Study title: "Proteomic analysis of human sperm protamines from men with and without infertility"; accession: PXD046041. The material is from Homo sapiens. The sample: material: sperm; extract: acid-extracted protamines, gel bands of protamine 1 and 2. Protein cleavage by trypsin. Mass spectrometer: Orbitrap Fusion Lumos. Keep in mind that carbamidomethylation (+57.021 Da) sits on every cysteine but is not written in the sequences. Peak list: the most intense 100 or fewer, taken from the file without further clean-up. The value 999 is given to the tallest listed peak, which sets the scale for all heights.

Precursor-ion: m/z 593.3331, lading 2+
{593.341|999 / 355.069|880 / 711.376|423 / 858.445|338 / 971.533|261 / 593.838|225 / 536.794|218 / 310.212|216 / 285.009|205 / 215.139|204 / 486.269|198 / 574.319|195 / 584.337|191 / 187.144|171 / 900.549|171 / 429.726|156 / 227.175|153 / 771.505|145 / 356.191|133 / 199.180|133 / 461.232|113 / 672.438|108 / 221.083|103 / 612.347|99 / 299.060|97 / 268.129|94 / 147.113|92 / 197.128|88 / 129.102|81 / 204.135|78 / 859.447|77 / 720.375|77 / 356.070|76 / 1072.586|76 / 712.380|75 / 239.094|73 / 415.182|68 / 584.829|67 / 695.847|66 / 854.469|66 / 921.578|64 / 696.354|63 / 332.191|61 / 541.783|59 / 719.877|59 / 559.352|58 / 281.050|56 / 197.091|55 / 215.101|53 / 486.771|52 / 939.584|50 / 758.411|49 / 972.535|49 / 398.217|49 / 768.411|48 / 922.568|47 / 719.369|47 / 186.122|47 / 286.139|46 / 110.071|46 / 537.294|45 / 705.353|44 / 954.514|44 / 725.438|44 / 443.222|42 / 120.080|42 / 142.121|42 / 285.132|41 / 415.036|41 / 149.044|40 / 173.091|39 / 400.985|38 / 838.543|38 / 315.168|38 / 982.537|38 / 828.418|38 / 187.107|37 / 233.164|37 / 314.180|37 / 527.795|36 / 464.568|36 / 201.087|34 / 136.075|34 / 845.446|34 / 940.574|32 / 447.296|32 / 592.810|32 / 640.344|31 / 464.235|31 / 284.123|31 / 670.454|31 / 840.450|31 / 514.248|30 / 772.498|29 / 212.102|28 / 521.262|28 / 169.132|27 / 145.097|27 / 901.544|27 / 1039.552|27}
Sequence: LTLFHIEQGK
Confidence in the match: 0.99
Calculated monoisotopic mass: 1184.6554 Da
Share of listed intensity explained: 45%
Bond coverage: 9 of 9
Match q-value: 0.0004
Neutral mass: 1184.652 Da
Peak assignments: 110.071 (H immonium); 120.080 (F immonium); 129.102 (y1-H2O); 147.113 (y1); 186.122 (y2-H2O); 187.107 (y2-NH3); 187.144 (a2); 197.128 (b2-H2O); 204.135 (y2); 215.139 (b2); 285.132 (internal FH); 310.212 (b3-H2O); 314.180 (y3-H2O); 315.168 (y3-NH3); 332.191 (y3); 356.191 (y6²⁺); 398.217 (internal LFH); 429.726 (y7²⁺); 443.222 (y4-H2O); 461.232 (y4); 486.269 (y8²⁺); 486.771 (y8²⁺ 13C); 527.795 (y9-H2O²⁺); 536.794 (y9²⁺); 537.294 (y9²⁺ 13C); 574.319 (y5); 584.337 (prec-H2O²⁺); 584.829 (prec-NH3²⁺); 612.347 (b5); 711.376 (y6); 712.380 (y6 13C); 725.438 (b6); 840.450 (y7-H2O); 854.469 (b7); 858.445 (y7); 859.447 (y7 13C); 954.514 (y8-NH3); 971.533 (y8); 972.535 (y8 13C); 982.537 (b8); 1039.552 (b9); 1072.586 (y9)